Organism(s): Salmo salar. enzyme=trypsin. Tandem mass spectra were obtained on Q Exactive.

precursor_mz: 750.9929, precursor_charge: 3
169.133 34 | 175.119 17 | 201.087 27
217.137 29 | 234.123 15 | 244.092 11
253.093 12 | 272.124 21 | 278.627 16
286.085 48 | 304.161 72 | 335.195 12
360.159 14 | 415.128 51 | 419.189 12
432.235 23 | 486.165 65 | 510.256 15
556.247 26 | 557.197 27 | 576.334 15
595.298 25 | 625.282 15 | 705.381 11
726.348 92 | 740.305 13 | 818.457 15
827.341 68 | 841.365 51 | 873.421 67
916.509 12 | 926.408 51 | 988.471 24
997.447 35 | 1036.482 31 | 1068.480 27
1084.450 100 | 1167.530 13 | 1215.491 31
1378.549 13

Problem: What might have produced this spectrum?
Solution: {"RFQYMDQDMYFGLHDER": 0.99}

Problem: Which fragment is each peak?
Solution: 1084.450 -> b(8)+, 304.161 -> y(2)+, 873.421 -> y(7)+, 841.365 -> b(6)+, 1036.482 -> y(8)+, 1215.491 -> b(9)+, 556.247 -> y(4)+, 595.298 -> b(4)+, 432.235 -> b(3)+, 175.119 -> y(1)+, 278.627 -> y(4)++, 1167.530 -> y(9)+, 1378.549 -> b(10)+, 253.093 -> internal-HD, 419.189 -> y(3)+, 244.092 -> internal-DQ

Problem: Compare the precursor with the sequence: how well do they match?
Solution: Taking 750.9947 as the calculated m/z, the error equals -2.4 ppm.